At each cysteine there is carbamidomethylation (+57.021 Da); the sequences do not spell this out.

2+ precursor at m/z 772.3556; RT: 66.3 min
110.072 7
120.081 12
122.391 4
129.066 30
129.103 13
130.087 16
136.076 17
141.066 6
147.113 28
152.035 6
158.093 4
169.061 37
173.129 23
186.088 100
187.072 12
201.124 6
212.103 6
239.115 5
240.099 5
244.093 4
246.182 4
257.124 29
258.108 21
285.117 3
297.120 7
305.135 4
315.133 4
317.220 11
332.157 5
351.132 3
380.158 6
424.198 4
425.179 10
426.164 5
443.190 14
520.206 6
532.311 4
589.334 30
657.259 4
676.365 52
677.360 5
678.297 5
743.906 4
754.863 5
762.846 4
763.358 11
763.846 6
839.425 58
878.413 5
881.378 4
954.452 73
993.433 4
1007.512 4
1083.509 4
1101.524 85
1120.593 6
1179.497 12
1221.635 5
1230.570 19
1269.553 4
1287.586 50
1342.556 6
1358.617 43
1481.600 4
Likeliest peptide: GQAGEFDYSGSQAVK (confidence 0.99)
Modifications: none; Theoretical neutral mass: 1542.6951 Da; Cleavages seen: 12 of 14; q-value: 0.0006; Protein match: Carbamoyl-phosphate synthase [ammonia], mitochondrial (Cps1, Q8C196); Location: 436-450; Protein's organism: Mus musculus; Peptide ends: one end was not made by the enzyme; Residues whose order the peaks leave open: G1-Q2, S11-Q12
Fragment annotation: b2 = 186.09, y10 = 1101.52, y9 = 954.45, y8 = 839.43, y7 = 676.37, y12 = 1287.59, y13 = 1358.62, b2-NH3 = 169.06, y6 = 589.33, int(AG) = 129.07, b3 = 257.12, y1 = 147.11, int(AGE) = 258.11, y11 = 1230.57, Y immonium = 136.08, y1-NH3 = 130.09, b5 = 443.19, y1-H2O = 129.10, F immonium = 120.08, int(GE) = 187.07, p-H2O++ = 763.36, y3 = 317.22, b5-H2O = 425.18, b4-NH3 = 297.12, p-NH3++ = 763.85, b3-H2O = 239.12, b3-NH3 = 240.10, b5-NH3 = 426.16, y5 = 532.31, y2 = 246.18, y10-H2O = 1083.51, a2 = 158.09

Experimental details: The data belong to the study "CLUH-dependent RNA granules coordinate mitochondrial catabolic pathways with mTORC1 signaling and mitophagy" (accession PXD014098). Sample source (organism): Mus musculus. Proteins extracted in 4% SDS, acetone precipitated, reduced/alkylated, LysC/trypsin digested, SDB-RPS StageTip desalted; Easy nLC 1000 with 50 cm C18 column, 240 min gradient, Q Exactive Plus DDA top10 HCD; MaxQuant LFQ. Recorded for this sample: material: primary hepatocytes; genotype: liver-specific Cluh knockout. Digestion protease: trypsin. Fragmented using HCD.